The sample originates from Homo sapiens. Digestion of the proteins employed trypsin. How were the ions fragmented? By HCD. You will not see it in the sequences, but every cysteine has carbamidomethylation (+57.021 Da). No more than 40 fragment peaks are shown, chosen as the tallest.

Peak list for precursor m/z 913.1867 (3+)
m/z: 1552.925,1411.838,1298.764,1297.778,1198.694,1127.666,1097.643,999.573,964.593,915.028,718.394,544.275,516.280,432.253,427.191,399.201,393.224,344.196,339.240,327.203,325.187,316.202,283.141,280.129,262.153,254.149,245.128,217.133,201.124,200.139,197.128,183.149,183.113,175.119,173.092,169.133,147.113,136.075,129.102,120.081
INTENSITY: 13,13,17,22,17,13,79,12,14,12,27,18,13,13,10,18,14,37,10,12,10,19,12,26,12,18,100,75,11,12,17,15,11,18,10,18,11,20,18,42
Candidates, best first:
#1 EAPFVPVGIAGFAAIVAYGLYKLKSR (prob. 90%)
Modified residues: none
Molecular formula: C132H205N31O32
Share of listed intensity explained: 61%
Bond coverage: 9 of 25
Protein match: HIG1 domain family member 1A, mitochondrial (HIGD1A, Q9Y241)
Location: 26-51
Species: Homo sapiens
Neutral mass: 2736.538 Da
Order not shown by the fragments: E1-V5, P6-V7, G8-F12, A13-I15, G19-K24
Peak labels: {"y2-NH3": 245.128, "y21++": 1097.643, "imm(F)": 120.081, "internal PFV": 344.196, "b3-H2O": 280.129, "y11": 1297.778, "imm(Y)": 136.075, "y1": 175.119, "internal VP-CO": 169.133, "b5": 544.275, "internal PVG": 254.149, "y10": 1198.694, "internal VP": 197.128, "y8": 964.593, "y9": 1127.666, "a5": 516.280, "y14": 1552.925, "y2": 262.153, "y19++": 999.573, "a2": 173.092, "b4-H2O": 427.191}